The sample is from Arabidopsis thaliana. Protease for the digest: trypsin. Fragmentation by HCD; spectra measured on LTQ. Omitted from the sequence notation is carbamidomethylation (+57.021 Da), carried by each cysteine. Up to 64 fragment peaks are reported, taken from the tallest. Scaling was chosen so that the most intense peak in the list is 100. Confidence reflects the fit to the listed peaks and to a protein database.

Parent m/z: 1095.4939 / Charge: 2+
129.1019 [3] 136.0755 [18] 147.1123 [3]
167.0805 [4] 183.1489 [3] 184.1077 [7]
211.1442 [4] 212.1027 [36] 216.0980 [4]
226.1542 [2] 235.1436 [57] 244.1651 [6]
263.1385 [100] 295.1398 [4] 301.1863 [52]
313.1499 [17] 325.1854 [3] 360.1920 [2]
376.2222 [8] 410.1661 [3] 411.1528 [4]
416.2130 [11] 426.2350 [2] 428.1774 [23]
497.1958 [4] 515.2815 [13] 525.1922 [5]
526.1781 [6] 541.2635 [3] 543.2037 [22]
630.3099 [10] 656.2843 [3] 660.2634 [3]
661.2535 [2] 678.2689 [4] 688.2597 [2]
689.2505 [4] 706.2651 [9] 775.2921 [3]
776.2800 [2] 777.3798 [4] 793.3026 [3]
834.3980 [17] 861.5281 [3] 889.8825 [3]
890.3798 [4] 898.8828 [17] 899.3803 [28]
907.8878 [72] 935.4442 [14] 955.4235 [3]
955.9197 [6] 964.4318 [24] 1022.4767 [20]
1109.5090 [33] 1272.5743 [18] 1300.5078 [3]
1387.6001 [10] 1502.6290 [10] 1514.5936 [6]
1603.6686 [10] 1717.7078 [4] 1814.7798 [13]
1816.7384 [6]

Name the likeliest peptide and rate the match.
YVLPNTDDYSSTGFDVDGPK
Estimated confidence: 0.99

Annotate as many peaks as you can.
129.1019,y_1-H2O+
136.0755,imm(Y)
147.1123,y_1+
183.1489,internal LP-CO
184.1077,internal PN-CO
211.1442,internal LP
212.1027,internal PN
216.0980,internal NT
226.1542,y_2-H2O+
235.1436,a_2+
244.1651,y_2+
263.1385,b_2+
295.1398,internal PNT-H2O
301.1863,y_3+
313.1499,internal PNT
325.1854,internal LPN
376.2222,b_3+
416.2130,y_4+
426.2350,internal LPNT
428.1774,internal PNTD
515.2815,y_5+
543.2037,internal PNTDD
630.3099,y_6+
706.2651,internal PNTDDY
777.3798,y_7+
834.3980,y_8+
898.8828,y_17-H2O++
899.3803,y_17-NH3++
907.8878,y_17++
935.4442,y_9+
955.4235,y_18-H2O++
955.9197,y_18-NH3++
964.4318,y_18++
1022.4767,y_10+
1109.5090,y_11+
1272.5743,y_12+
1387.6001,y_13+
1502.6290,y_14+
1603.6686,y_15+
1717.7078,y_16+
1814.7798,y_17+